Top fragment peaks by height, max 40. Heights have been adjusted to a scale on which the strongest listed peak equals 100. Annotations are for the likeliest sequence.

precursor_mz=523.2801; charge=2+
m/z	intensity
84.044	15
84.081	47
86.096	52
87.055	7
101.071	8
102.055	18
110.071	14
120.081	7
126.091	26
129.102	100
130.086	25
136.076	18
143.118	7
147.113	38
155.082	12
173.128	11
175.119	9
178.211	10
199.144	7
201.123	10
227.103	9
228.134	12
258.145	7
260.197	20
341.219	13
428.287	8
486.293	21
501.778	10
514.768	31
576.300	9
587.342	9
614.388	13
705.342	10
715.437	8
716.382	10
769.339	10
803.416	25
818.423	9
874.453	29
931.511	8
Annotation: 147.11 y1, 576.30 y5, 705.34 y6, 818.42 y7, 228.13 b2, 341.22 b3, 129.10 y1-H2O, 130.09 y1-NH3, 143.12 a1, 514.77 parent-NH3++, 84.04 imm. E-H2O, 84.08 imm. K-NH3, 86.10 imm. L/I, 87.06 imm. N, 102.06 imm. E
ID: (+42.01)-KGIESENVK, very high
Precursor mass error: +0.5 ppm
Share of listed intensity explained: 55%
Backbone bonds with an ion: 4 of 8
Order taken from the database: K1-G2, S5-V8

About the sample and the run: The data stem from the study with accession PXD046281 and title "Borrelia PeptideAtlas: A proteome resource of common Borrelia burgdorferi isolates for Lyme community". The origin of the sample is Borreliella burgdorferi.